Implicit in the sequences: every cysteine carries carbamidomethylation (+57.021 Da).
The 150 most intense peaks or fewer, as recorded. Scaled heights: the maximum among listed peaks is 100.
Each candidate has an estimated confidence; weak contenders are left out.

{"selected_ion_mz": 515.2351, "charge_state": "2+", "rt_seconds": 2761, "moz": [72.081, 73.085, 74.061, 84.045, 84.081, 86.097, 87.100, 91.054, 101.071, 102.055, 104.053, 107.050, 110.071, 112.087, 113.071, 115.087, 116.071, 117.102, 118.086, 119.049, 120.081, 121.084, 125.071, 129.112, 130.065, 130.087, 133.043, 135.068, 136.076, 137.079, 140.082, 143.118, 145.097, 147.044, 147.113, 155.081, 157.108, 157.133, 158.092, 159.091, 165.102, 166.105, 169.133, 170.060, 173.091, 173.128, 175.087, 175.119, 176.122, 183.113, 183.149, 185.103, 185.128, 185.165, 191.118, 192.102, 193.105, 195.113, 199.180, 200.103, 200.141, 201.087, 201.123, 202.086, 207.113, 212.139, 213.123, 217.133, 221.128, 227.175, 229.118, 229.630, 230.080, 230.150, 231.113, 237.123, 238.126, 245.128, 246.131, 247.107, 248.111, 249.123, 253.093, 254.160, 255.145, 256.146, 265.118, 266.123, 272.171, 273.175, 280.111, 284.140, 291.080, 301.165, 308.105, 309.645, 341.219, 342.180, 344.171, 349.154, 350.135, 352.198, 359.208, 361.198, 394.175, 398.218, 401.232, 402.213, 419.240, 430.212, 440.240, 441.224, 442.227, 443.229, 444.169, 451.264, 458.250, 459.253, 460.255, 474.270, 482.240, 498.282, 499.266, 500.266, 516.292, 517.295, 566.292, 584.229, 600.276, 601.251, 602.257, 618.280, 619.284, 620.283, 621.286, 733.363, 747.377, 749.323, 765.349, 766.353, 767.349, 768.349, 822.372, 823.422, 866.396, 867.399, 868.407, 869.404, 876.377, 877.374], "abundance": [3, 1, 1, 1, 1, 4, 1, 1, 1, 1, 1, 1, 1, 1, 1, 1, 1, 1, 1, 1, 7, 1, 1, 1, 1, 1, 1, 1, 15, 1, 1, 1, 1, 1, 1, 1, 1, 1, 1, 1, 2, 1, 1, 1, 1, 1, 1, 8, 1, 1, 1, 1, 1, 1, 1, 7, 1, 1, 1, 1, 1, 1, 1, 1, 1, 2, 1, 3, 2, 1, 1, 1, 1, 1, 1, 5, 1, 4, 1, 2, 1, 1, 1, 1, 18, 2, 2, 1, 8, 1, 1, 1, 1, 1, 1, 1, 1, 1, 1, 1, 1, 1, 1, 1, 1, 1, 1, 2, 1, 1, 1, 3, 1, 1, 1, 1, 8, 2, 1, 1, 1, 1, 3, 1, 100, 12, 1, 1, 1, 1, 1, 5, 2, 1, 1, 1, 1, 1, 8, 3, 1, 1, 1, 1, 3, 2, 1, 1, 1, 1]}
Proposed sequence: YTFCPWR
Match probability: 0.99
Formula: C49H64N12O11S
Calculated mass: 1028.4538 Da
Bond coverage: 6 of 6
Source protein: ADAM metallopeptidase domain 32 (ADAM32, A0AC11CEP7)
Residues: 540-546
Order not shown by the fragments: none
Peak annotations:
imm. T 74.061
imm. R-NH3 112.087
imm. F 120.081
imm. F iso1 121.084
imm. R 129.112
imm. C(cam) 133.043
imm. Y 136.076
imm. Y iso1 137.079
y1-H2O 157.108
y1-NH3 158.092
imm. W 159.091
y1 175.119
y1 iso1 176.122
TF-CO internal 221.128
TF-H2O internal 231.113
a2 237.123
a2 iso1 238.126
b2-H2O 247.107
b2-H2O iso1 248.111
TF internal 249.123
PW-CO internal 256.146
b2 265.118
b2 iso1 266.123
FC-CO internal 280.111
PW internal 284.140
FC internal 308.105
y4++ 309.645
y2-NH3 344.171
y2 361.198
b3-H2O 394.175
y3-H2O 440.240
y3-NH3 441.224
y3-NH3 iso1 442.227
y3-NH3 iso2 443.229
CPW internal 444.169
y3 458.250
y3 iso1 459.253
y3 iso2 460.255
y4-NH3 601.251
y4-NH3 iso1 602.257
y4 618.280
y4 iso1 619.284
y4 iso2 620.283
y4 iso3 621.286
y5 765.349
y5 iso1 766.353
y5 iso2 767.349
y5 iso3 768.349
y6 866.396
y6 iso1 867.399
y6 iso2 868.407
y6 iso3 869.404

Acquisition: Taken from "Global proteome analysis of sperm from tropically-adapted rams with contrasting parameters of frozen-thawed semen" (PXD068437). Taxon: Ovis aries. Sample conditions: strain: hair sheep. The proteins were cleaved with trypsin. Run on Q Exactive Plus.